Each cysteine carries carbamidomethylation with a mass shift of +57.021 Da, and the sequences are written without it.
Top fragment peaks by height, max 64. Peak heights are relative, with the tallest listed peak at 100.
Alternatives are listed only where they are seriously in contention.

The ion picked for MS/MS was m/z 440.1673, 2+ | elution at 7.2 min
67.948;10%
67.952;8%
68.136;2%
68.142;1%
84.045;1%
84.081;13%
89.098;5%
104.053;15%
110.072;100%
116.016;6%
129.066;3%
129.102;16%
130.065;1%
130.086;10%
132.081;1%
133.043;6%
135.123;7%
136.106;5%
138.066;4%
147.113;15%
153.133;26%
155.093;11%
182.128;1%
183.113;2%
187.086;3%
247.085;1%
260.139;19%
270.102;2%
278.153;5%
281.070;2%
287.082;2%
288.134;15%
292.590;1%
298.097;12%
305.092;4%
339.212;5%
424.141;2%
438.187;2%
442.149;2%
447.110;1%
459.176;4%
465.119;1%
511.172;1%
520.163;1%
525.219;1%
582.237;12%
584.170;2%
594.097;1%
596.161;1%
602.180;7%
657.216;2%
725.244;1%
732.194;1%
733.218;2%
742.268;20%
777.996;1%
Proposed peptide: HCGSCMK, very high
Monoisotopic mass: 878.3197 Da; Precursor error: +0.4 ppm; Matched intensity: 62%; Residues the ladder does not order: none
Peak identities:
Imm-K-NH3: 84.081
Imm-M: 104.053
Imm-H: 110.072
y(1)-H2O: 129.102
y(1)-NH3: 130.086
Imm-C(cam): 133.043
y(1): 147.113
a(2): 270.102
y(2): 278.153
internal CGS-H2O: 287.082
b(5)-H2O++: 292.590
b(2): 298.097
internal CGS: 305.092
b(4)-H2O: 424.141
y(3): 438.187
b(4): 442.149
internal CGSC: 465.119
y(4): 525.219
y(5): 582.237
b(5)-H2O: 584.170
b(5): 602.180
y(6)-NH3: 725.244
b(6): 733.218
y(6): 742.268

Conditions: The sample derives from Homo sapiens. Experimental condition: strain: HCA2-hTert; material: primary fibroblasts; genotype: ATG7 knockout; treatment: heavy SILAC labeling (13C6 Arg, 13C6 Lys); time: 6 days of labeling; medium: SILAC MEM with 15% dialyzed FBS; setting: confluent quiescent culture. Precursors were fragmented using HCD.